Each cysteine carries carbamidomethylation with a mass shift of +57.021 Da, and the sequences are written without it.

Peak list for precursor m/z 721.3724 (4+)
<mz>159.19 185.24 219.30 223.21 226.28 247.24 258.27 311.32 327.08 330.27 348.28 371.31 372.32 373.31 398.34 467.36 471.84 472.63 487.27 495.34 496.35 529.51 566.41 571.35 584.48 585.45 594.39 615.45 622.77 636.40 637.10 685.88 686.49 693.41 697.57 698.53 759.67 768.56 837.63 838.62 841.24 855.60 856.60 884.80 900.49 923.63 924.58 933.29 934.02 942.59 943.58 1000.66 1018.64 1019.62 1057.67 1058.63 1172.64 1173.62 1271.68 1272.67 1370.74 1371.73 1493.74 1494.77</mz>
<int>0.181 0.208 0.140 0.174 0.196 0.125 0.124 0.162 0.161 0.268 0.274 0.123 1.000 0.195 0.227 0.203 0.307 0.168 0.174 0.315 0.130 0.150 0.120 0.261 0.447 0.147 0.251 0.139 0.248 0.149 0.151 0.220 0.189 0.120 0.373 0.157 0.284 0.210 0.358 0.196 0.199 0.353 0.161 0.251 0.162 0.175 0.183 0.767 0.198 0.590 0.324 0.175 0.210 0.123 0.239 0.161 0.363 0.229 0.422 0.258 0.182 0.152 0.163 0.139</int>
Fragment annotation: y3 (372.32); y16²⁺ (933.29); y8 (942.59); b5 (584.48); y11 (1271.68); b6 (697.57); y10 (1172.64); b8-H2O (837.63); b8 (855.60); y8 iso1 (943.58); y8²⁺ (471.84); y13²⁺ (759.67); y11 iso1 (1272.67); y15²⁺ (884.80); y9 (1057.67); y10 iso1 (1173.62); b4 (398.34); y12²⁺ (685.88); b7 (768.56); b9 (1018.64); y14²⁺ (841.24); b8-H2O iso1 (838.62); y3 iso1 (373.31); y12 (1370.74); Imm-W (159.19); b9-H2O (1000.66); y4 (487.27); y9 iso1 (1058.63); b8 iso1 (856.60); b6 iso1 (698.53); y12 iso1 (1371.73); y9²⁺ (529.51); y11²⁺ (636.40); b5 iso1 (585.45); y5 (615.45); y2-NH3 (258.27); b5-H2O (566.41)
Sequence: KVVAWLASYPSYFVVDDPTEKDPQK - 0.99
Formula: C135H200N30O40 | Precursor error: +2.3 ppm | Matched intensity: 67% | Backbone bonds with an ion: 17 of 24 | From protein: Uncharacterized protein (Tb06.28P18.1040, Q585M2) | Residues: 441-465 | Taxon: Trypanosoma brucei

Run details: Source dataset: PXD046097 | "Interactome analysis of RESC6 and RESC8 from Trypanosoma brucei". The sample is from Trypanosoma brucei. Recorded for this sample: strain: procyclic form 29-13; material: mitochondrial extract; extract: streptavidin pulldown of biotinylated proteins; genotype: RESC6-TurboID, RESC14 RNAi. Cleaved with trypsin. Peptides were fragmented with HCD and the spectra were recorded on Orbitrap Fusion Lumos. Fragments were measured at unit resolution, so match them within 0.5 m/z.